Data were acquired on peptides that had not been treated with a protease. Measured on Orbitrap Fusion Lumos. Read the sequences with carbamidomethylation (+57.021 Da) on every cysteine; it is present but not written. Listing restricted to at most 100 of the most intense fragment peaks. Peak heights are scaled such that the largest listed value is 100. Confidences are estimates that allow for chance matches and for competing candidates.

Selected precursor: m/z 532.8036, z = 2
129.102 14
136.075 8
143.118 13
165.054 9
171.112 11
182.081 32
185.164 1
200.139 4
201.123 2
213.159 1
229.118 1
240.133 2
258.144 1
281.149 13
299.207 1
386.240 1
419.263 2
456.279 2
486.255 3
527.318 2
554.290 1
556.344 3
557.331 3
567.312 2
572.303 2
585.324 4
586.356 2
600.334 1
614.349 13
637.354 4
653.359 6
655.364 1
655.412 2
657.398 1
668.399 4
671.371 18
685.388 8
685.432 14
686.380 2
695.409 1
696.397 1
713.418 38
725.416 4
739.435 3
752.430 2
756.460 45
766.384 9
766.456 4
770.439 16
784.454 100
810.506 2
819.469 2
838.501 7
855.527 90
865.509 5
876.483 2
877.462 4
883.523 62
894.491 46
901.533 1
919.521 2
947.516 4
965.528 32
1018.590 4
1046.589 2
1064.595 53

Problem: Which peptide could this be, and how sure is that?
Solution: VAKEKDIVY
Reliability: very high

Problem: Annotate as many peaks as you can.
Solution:
b7: 784.454
a8: 855.527
b8: 883.523
precursor: 1064.595
y7: 894.491
a7: 756.460
y1: 182.081
y8: 965.528
b6: 671.371
y2: 281.149
a2: 143.118
b2: 171.112
imm. Y: 136.075
b6-H2O: 653.359
b8-H2O: 865.509
y8-H2O: 947.516
y5: 637.354
internal-AK: 200.139
y7-NH3: 877.462
b5: 556.344
internal-EKDI: 486.255
internal-KDIV: 456.279
internal-KE-H2O: 240.133
internal-DI-CO: 201.123
y7-H2O: 876.483
internal-DI: 229.118
internal-IV: 213.159
internal-IV-CO: 185.164
b3: 299.207
internal-KE: 258.144
internal-KEK: 386.240